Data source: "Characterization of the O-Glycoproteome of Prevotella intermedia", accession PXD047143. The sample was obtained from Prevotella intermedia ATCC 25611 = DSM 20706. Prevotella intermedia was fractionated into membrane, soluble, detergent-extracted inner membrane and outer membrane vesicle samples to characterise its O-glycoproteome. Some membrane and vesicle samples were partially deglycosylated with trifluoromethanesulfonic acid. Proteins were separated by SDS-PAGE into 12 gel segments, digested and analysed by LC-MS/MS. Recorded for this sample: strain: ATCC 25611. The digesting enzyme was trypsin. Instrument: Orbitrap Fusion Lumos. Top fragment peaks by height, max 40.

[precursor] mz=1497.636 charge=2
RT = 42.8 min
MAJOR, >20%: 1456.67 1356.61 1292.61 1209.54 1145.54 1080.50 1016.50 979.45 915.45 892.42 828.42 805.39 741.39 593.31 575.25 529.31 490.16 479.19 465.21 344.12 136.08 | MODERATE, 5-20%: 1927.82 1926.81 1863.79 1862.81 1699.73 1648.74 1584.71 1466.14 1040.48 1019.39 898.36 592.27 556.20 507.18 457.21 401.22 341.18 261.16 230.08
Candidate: INDGGYYDGLYDEYFETSSPDKGM[Oxidation]NK - very strong, 99%
Calculated mass: 2993.2549 Da
Peak assignments:
136.08  immonium Y
230.08  internal ND
261.16  y2
341.18  internal PDK
344.12  internal NDGG
401.22  y4-CH4SO
457.21  b5
465.21  y4
529.31  y5-CH4SO
593.31  y5
741.39  y7-CH4SO
805.39  y7
828.42  y8-CH4SO
892.42  y8
898.36  b8
915.45  y9-CH4SO
979.45  y9
1016.50  y10-CH4SO
1080.50  y10
1145.54  y11-CH4SO
1209.54  y11
1292.61  y12-CH4SO
1356.61  y12
1584.71  y14-CH4SO
1862.81  y16-CH4SO
1926.81  y16
1927.82  y16 iso1